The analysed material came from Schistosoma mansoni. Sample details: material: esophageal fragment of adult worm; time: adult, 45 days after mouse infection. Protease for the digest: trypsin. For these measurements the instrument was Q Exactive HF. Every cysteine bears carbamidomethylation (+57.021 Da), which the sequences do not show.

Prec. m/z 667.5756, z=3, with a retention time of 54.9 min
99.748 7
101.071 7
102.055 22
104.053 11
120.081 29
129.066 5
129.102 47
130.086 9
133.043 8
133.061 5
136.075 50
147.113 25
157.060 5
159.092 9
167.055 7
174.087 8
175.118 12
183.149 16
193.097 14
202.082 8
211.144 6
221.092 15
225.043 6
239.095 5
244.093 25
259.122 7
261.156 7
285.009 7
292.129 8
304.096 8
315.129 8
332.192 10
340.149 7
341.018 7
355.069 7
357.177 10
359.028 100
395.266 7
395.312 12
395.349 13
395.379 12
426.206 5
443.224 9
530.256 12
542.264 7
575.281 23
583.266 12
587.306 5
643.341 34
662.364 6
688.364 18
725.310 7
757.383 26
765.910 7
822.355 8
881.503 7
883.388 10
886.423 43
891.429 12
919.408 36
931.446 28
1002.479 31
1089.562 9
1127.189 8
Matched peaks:
y1	175.12
y4	583.27
y6	883.39
b2	202.08
a2	174.09
immonium E	102.06
immonium F	120.08
immonium C(cam)	133.04
immonium Y	136.08
immonium W	159.09
Rank 1: NSECCSGYCNWFTCR (high)
Modified residues: only the fixed ones
Chemical formula: C80H113N25O28S4
Calculated mass: 1999.7070 Da
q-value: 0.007
Measured neutral mass: 1999.705 Da
Likely interfering peptide: KQSDAINELADQLDQANK/3 at m/z 667.67, with y1 147.11, y2 261.16, y3 332.19, b5 530.26, y5 575.28, b6 643.34, y6 688.36, b7 757.38, b8 886.42, y8 931.45, y9 1002.48